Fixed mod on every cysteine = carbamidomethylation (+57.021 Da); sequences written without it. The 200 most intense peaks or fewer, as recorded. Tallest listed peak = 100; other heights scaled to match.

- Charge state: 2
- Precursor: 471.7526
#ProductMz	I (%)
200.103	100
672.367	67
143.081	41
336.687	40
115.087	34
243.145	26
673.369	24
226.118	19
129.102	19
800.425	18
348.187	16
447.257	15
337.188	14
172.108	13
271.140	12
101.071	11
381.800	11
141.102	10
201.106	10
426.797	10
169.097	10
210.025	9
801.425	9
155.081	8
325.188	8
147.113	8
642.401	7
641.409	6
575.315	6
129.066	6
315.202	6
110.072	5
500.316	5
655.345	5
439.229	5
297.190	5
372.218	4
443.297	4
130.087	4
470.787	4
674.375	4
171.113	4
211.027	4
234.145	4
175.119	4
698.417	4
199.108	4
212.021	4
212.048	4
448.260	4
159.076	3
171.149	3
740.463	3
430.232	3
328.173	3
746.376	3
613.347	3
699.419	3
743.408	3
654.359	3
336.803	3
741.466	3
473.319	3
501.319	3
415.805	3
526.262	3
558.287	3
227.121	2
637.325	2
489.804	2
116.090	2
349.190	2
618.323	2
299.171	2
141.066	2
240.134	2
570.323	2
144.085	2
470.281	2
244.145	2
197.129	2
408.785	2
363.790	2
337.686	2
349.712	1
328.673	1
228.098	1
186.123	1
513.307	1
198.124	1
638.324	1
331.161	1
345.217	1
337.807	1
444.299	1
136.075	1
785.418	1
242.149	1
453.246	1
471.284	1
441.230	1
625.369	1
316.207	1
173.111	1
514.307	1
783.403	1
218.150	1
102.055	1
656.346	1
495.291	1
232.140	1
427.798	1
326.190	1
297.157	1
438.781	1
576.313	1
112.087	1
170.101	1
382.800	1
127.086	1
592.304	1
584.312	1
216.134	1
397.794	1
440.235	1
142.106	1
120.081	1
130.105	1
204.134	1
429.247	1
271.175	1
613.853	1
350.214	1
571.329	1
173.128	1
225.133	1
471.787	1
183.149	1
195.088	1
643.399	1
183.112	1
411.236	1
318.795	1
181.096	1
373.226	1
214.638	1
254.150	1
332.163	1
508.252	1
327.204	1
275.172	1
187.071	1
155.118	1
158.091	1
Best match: AAGAPQVNSK 0.99
Modifications: none; Error: -2.5 ppm; Bond coverage: 8 of 9; Species: Mus musculus; Order taken from the database: none
Identified fragments:
147.11	y1
234.15	y2
348.19	y3
447.26	y4
575.32	y5
672.37	y6
336.69	y6++
743.41	y7
800.43	y8
143.08	b2
200.10	b3
271.14	b4
129.10	y1-H2O
130.09	y1-NH3
216.13	y2-H2O
331.16	y3-NH3
429.25	y4-H2O
430.23	y4-NH3
558.29	y5-NH3
654.36	y6-H2O
655.35	y6-NH3
328.17	y6-NH3++
783.40	y8-NH3
115.09	a2
172.11	a3
243.15	a4
129.07	internal AG
141.10	internal AP-CO
169.10	internal AP
198.12	internal PQ-CO
226.12	internal PQ
297.16	internal APQ
325.19	internal PQV
439.23	internal PQVN
526.26	internal PQVNS
101.07	Q immonium
116.09	a2 isotope
130.11	y1-H2O isotope
142.11	internal AP-CO isotope
144.09	b2 isotope
170.10	internal AP isotope
173.11	a3 isotope
201.11	b3 isotope
227.12	internal PQ isotope
326.19	internal PQV isotope
328.67	y6-NH3++ isotope
337.19	y6++ isotope
349.19	y3 isotope
440.24	internal PQVN isotope
448.26	y4 isotope
576.31	y5 isotope
656.35	y6-NH3 isotope
673.37	y6 isotope
674.38	y6 2nd isotope
801.43	y8 isotope

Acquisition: Sample from Mus musculus. The study examines how the lncRNA EPR induces Mettl7a1 in mouse mammary gland cells and what METTL7A1 does in the cytoplasm. Mass spectrometry identified proteins co-purifying with FLAG-tagged METTL7A1 in NMuMG cells compared with mock cells, pointing to translation initiation factors and RNA-binding proteins. Proteins were proteolysed with trypsin. Acquisition instrument: Q Exactive.